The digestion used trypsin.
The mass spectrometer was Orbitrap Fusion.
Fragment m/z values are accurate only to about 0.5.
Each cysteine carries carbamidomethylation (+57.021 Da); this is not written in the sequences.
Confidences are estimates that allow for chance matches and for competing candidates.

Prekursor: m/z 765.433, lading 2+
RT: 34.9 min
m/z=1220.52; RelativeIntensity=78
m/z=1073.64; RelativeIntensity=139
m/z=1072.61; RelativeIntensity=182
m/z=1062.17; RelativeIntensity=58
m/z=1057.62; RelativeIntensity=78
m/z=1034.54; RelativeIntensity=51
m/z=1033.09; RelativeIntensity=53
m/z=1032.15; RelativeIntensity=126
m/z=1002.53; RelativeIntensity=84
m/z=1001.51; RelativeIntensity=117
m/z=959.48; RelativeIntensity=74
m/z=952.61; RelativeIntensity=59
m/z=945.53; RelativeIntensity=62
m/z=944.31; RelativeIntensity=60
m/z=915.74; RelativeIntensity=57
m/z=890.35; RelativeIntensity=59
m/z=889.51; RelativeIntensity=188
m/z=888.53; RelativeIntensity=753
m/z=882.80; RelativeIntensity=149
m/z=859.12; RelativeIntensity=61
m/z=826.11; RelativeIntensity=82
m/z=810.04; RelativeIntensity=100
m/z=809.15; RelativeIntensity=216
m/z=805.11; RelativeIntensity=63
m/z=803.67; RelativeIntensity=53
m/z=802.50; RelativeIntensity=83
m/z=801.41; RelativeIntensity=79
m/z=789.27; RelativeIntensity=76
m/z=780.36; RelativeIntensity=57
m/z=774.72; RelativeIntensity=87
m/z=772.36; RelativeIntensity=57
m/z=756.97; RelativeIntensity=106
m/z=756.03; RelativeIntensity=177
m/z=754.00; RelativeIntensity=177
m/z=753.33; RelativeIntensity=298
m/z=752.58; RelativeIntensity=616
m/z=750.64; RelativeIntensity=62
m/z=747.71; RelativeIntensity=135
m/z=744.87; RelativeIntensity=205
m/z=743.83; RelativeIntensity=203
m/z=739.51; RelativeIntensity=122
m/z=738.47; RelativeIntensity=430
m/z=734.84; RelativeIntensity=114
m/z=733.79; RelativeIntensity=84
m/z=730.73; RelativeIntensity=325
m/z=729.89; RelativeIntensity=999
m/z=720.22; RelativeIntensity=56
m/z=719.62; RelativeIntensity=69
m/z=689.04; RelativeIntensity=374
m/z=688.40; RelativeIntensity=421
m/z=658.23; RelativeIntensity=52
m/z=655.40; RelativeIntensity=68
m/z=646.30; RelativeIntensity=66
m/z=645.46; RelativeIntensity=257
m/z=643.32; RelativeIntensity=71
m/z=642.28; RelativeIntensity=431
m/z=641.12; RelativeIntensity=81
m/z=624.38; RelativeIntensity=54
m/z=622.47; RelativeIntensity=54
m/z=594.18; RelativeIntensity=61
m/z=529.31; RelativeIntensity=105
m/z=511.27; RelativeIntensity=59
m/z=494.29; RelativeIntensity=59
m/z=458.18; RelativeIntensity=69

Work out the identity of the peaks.
720.22: y6 | 888.53: y8 +PA | 1001.51: y9 +I | 529.31: b6 | 642.28: b7 +I | 511.27: b6-H2O | 624.38: b7-H2O | 1072.61: y10 or b11 | 643.32: b7+i | 889.51: y8+i | 1002.53: y9+i

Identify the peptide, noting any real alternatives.
GIDTAAIPADFVIVK (confidence 99%)

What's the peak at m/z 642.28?
It is b7 at m/z 642.28: the first 7 residues (GIDTAAI), charge 1+.

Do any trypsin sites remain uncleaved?
No missed sites.

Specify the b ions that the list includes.
b6 and b7.